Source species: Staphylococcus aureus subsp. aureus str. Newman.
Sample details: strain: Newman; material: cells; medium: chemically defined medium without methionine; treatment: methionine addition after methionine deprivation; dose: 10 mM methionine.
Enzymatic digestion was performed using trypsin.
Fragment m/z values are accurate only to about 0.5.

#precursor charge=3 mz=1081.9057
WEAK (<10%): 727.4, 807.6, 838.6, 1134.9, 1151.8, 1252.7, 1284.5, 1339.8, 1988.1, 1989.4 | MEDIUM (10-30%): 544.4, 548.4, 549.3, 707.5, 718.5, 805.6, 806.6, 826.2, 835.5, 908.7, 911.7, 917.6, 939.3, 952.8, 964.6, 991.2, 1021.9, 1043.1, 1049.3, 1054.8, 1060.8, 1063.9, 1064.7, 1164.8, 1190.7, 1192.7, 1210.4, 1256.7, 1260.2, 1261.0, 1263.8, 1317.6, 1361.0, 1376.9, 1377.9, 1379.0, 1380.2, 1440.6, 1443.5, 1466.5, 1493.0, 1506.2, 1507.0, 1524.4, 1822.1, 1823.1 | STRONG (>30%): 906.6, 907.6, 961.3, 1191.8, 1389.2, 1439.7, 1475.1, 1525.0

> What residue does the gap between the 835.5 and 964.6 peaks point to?
The gap comes to 129.1. The residue that fits is glutamate (E), residue mass 129.0.

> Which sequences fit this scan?
VPVATGSLTELTVVLEKQDVTVEQVNEAM[Oxidation]K, almost certain

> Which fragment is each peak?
{"1439.7": "y26(2+)", "1475.1": "y27(2+)", "907.6": "y24(3+)", "1389.2": "y25(2+)", "1260.2": "y22(2+) or b24-18(2+)", "805.6": "b16(2+)", "1524.4": "y28(2+)", "991.2": "b19(2+)", "939.3": "y16(2+)", "1263.8": "y11", "964.6": "y8", "707.5": "y6 or b8-18", "835.5": "y7", "1339.8": "a14"}

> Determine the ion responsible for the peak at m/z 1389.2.
The peak at m/z 1389.2 is y25(2+): the last 25 residues (GSLTELTVVLEKQDVTVEQVNEAMK), charge 2+.

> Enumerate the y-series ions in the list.
y7, y8, y11, y16, y24, y25, y26, y27 and y28.

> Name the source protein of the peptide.
Glyceraldehyde-3-phosphate dehydrogenase (gapA, P0A038), residues 235 to 264; the same sequence is also encoded elsewhere (other genes: 7).